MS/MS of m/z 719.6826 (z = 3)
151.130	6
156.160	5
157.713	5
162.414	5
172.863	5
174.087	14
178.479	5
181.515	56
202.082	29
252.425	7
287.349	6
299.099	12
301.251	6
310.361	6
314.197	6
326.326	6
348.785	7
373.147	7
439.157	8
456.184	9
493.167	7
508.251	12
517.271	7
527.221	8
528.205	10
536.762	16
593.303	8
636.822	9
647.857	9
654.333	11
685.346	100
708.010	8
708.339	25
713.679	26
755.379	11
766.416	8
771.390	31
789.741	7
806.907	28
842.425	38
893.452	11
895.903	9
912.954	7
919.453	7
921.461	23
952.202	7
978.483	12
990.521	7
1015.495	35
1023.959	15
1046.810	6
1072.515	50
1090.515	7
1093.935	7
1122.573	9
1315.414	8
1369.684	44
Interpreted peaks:
mz,ion
517.271,y5
654.333,y6
755.379,y7
1015.495,y9
508.251,y9^2+
1072.515,y10
536.762,y10^2+
593.303,y11^2+
636.822,y12^2+
1369.684,y13
685.346,y13^2+
771.390,y15^2+
806.907,y16^2+
842.425,y17^2+
921.461,y19^2+
978.483,y20^2+
202.082,b2
373.147,b4
912.954,y19-NH3^2+
299.099,b3-NH3
456.184,b5-H2O
527.221,b6-H2O
528.205,b6-NH3
174.087,a2
713.679,p-H2O^3+
Top candidate: NSNGTAATAPSLGPYTHSSAPR (very high, 99%)
Molecular formula: C90H141N29O33
Calculated monoisotopic mass: 2156.0247 Da
Precursor error: +0.6 ppm
Bonds covered: 14 of 21
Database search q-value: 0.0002
Protein match: Uncharacterized protein (CHLRE_14g622901v5, A0A2K3CY45)
Protein's organism: Chlamydomonas reinhardtii
Neutral mass: 2156.026 Da
Order not fixed by the main ion series: N1-S2, T8-A9, P14-Y15, S18-R22

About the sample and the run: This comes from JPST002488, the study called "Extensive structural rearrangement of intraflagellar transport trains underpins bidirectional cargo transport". Sample organism: Chlamydomonas reinhardtii. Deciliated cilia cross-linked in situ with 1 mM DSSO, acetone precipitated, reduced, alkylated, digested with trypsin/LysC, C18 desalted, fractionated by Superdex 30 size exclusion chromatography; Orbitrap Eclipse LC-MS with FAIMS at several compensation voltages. Sample details: strain: CC-4422 (dhc1b-3, mt+); genotype: dhc1b-3 temperature-sensitive dynein-2 heavy chain mutant; material: cilia; treatment: 34 °C for 10 hours, in situ DSSO cross-linking; medium: Tris-acetate-phosphate (TAP); extract: DSSO cross-linked peptides, size exclusion chromatography fraction; fraction: SEC C4. The protease here was trypsin. MS instrument: Orbitrap Eclipse.